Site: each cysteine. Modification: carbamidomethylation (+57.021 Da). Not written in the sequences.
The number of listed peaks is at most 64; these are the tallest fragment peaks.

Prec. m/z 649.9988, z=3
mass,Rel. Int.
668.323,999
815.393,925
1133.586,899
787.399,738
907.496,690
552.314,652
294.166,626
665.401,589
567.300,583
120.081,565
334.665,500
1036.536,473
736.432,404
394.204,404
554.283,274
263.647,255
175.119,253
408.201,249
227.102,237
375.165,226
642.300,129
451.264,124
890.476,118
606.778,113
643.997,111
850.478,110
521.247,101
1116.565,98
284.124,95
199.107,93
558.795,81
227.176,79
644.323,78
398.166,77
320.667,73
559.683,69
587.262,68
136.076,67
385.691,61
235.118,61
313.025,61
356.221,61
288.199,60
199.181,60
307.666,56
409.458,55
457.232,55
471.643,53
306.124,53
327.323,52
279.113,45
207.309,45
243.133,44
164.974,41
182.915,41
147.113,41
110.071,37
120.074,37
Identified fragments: 175.119 = y1 | 288.199 = y2 | 451.264 = y3 | 552.314 = y4 | 665.401 = y5 | 736.432 = y6 | 850.478 = y7 | 907.496 = y8 | 1036.536 = y9 | 1133.586 = y10 | 567.300 = y10^2+ | 294.166 = b2 | 554.283 = b4 | 668.323 = b5 | 334.665 = b5^2+ | 815.393 = b6 | 408.201 = b6^2+ | 521.247 = b8^2+ | 606.778 = b10^2+ | 642.300 = b11^2+ | 890.476 = y8-NH3 | 1116.565 = y10-NH3 | 787.399 = a6 | 643.997 = precursor-H2O^3+ | 644.323 = precursor-NH3^3+ | 199.107 = internal-PE-CO | 227.102 = internal-PE | 235.118 = internal-HP | 284.124 = internal-PEG | 375.165 = internal-PYN | 398.166 = internal-PEGN | 110.071 = immonium H | 120.081 = immonium F | 136.076 = immonium Y
Ranking:
  RHPYNFPEGNALTYIR [0.99]
Modifications: none
Elemental formula: C89H130N26O24
Calculated mass: 1946.9751 Da
Error: -0.3 ppm
Backbone bonds with an ion: 13 of 15
Protein match: Polypeptide N-acetylgalactosaminyltransferase 16 (GALNT16, Q8N428)
Observed mass: 1946.975 Da
Order not shown by the fragments: R1-H2, P3-Y4

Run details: This sample is of Homo sapiens origin. Proteins were digested with trypsin. Fragmentation mode: HCD.